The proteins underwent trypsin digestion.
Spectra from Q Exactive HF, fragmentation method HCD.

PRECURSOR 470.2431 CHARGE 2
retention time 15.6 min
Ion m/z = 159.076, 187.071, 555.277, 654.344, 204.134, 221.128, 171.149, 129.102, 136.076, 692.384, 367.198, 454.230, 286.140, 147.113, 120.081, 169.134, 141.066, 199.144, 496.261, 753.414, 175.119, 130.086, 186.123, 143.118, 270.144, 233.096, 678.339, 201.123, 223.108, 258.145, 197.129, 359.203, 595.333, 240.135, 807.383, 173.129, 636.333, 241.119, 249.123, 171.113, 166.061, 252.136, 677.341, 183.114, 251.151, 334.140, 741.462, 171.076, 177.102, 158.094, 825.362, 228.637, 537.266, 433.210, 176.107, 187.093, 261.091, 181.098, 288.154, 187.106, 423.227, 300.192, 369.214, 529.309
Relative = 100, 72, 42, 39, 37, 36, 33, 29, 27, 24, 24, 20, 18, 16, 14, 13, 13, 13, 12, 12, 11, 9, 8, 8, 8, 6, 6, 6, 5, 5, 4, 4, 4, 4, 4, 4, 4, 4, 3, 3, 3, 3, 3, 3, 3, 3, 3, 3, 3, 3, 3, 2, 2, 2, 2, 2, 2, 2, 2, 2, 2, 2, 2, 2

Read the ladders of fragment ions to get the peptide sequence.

The precursor, m/z 470.2431 with charge state 2+, has neutral mass 938.472 Da.

y-ion series, C-terminus onward, starting at 19.018 (water plus a proton):
y1 147.113: +128.095 = K
y2 204.134: +57.021 = G
y3 367.198: +163.064 = Y
y4 454.230: +87.032 = S
y5 555.277: +101.047 = T
y6 654.344: +99.067 = V
y7 753.414: +99.070 = V
End of the y ladder to MH+: 186.06 = maybe W, or A + D, or E + G; order not shown

b ladder, starting at 1.007 for a proton, read from the N-terminus:
b? 187.071: +186.064 = maybe W, or A + D, or E + G; order not shown
b? 286.140: +99.069 = V

Partial sequence: [186.064 Da]VVTSYGK.

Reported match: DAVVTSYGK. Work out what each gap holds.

The gap of 186.064 is DA, calculated 186.064.
The peptide's calculated mass is 938.471 Da.

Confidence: confident, 99%
Annotated peaks: y1-H2O 129.102, y1-NH3 130.086, imm Y 136.076, internal AV-CO 143.118, y1 147.113, a2 159.076, internal AV 171.113, internal VV-CO 171.149, internal VT-CO 173.129, internal VT-H2O 183.114, y2-H2O 186.123, b2 187.071, y2-NH3 187.106, internal VV 199.144, internal VT 201.123, y2 204.134, a3 258.145, internal VTS-H2O 270.144, b3 286.140, internal VTS 288.154, internal VVT 300.192, y3 367.198, y4 454.230, y5-H2O 537.266, y5 555.277, y6-H2O 636.333, y6 654.344, y7 753.414